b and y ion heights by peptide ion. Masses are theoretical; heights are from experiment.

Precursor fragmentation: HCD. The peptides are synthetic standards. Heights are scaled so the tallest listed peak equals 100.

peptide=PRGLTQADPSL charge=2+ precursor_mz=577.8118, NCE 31
132.102	3% = y1+
219.134	9% = y2+
254.161	2% = b2+
316.187	39% = y3+
327.190	2% = b6++
420.222	16% = b8++
424.267	3% = b4+
431.214	3% = y4+
468.749	2% = b9++
512.265	2% = b10++
525.314	3% = b5+
653.373	7% = b6+
724.410	10% = b7+
839.437	100% = b8+
1023.522	3% = b10+

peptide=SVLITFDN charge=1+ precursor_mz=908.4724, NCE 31
133.061	6% = y1+
187.108	42% = b2+
248.088	35% = y2+
300.192	100% = b3+
395.156	15% = y3+
413.276	14% = b4+
496.204	12% = y4+
514.324	9% = b5+
609.288	5% = y5+

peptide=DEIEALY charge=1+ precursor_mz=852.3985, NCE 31
182.081	6% = y1+
245.077	100% = b2+
295.165	11% = y2+
358.161	62% = b3+
487.203	49% = b4+
558.241	41% = b5+
671.325	5% = b6+

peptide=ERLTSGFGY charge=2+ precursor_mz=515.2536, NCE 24
182.081	73% = y1+
239.103	73% = y2+
386.171	6% = y3+
396.206	3% = b7++
424.717	18% = b8++
443.193	3% = y4+
500.283	8% = b4+
530.225	4% = y5+
587.315	7% = b5+
644.336	20% = b6+
744.356	2% = y7+
791.405	100% = b7+
848.426	94% = b8+
900.457	2% = y8+

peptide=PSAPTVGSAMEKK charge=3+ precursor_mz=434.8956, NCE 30
147.113	13% = y1+
185.092	9% = b2+
256.129	33% = b3+
268.149	12% = y4++
275.208	34% = y2+
303.668	11% = y5++
347.184	16% = y6++
353.182	8% = b4+
375.694	22% = y7++
404.250	12% = y3+
425.229	5% = y8++
454.230	63% = b5+
524.279	28% = y10++
535.291	36% = y4+
553.298	16% = b6+
559.797	2% = y11++
603.313	2% = y12++
606.328	32% = y5+
610.320	5% = b7+
693.360	21% = y6+
750.381	100% = y7+
849.450	17% = y8+
950.498	9% = y9+
1047.550	2% = y10+

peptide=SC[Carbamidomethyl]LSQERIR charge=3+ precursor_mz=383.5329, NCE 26
175.119	3% = y1+
222.656	2% = y3++
248.070	9% = b2+
351.206	2% = y5++
394.722	36% = y6++
451.264	100% = y7++
531.280	24% = y8++